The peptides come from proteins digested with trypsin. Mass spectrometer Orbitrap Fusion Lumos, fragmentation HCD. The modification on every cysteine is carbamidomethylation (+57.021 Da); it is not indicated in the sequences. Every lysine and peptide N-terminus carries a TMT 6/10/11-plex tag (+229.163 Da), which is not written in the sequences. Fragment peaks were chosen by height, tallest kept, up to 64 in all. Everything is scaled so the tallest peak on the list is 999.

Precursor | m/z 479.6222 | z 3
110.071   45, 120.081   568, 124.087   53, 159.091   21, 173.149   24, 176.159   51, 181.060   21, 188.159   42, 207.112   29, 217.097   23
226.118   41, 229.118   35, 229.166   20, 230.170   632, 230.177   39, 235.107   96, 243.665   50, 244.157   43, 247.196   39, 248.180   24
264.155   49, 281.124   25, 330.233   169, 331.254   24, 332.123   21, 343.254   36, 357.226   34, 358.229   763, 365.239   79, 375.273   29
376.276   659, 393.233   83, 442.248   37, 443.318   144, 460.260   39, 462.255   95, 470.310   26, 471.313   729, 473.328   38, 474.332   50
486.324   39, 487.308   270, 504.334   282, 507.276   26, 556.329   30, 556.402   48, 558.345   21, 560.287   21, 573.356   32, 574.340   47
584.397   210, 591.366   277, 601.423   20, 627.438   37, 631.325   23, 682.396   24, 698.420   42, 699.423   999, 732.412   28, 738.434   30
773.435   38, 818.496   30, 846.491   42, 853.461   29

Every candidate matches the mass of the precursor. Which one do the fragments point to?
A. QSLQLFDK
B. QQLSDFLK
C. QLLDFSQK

Chosen: C (QLLDFSQK).

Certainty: 0.99
Fragment matches:
immonium F	120.08
internal-FS-CO	207.11
internal-FS-H2O	217.10
internal-LD	229.12
whole tag	230.17
internal-FS	235.11
y2-NH3²⁺	244.16
a1	330.23
b1	358.23
y1	376.28
a2	443.32
b2	471.31
y2-H2O	486.32
y2-NH3	487.31
y2	504.33
a3	556.40
y3-H2O	573.36
y3-NH3	574.34
b3	584.40
y3	591.37
b4-NH3	682.40
b4	699.42
y4	738.43
a5	818.50
b5	846.49
y5	853.46